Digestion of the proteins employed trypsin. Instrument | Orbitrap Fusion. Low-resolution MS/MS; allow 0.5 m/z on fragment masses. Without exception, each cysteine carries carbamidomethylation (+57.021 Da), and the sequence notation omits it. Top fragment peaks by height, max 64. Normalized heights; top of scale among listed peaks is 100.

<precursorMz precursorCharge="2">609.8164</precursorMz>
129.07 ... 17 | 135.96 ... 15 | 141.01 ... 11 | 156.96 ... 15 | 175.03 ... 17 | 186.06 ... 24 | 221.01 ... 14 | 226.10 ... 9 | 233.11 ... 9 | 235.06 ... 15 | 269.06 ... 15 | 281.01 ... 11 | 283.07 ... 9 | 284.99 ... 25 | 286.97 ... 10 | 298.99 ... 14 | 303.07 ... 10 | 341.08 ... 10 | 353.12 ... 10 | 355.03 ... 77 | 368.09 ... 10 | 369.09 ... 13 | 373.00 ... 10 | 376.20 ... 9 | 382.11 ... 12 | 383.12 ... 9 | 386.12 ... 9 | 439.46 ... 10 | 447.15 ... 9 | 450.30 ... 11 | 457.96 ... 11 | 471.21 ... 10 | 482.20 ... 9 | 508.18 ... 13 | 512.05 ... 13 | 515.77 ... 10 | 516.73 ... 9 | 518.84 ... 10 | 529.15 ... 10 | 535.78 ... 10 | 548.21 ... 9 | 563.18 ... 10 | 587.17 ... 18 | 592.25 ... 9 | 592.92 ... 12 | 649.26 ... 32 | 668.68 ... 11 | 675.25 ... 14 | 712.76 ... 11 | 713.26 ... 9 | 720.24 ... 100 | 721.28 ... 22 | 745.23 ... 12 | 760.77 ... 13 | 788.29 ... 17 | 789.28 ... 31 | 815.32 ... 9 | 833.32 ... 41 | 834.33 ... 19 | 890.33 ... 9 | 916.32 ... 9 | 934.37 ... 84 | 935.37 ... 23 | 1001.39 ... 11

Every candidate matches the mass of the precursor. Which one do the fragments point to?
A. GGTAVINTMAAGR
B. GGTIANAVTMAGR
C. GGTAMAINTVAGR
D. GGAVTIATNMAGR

GGAVTIATNMAGR, option D. In terms of matched b and y ions, the counts are 7 for A, 5 for B, 4 for C and 11 for D.

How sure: 0.99
Assigned peaks: 175.03 y1 | 186.06 b3 | 284.99 b4 | 303.07 y3 | 368.09 b5-H2O | 386.12 b5 | 548.21 y5 | 649.26 y6 | 720.24 y7 | 721.28 y7 13C | 815.32 y8-H2O | 833.32 y8 | 834.33 y8 13C | 916.32 b10 | 934.37 y9 | 935.37 y9 13C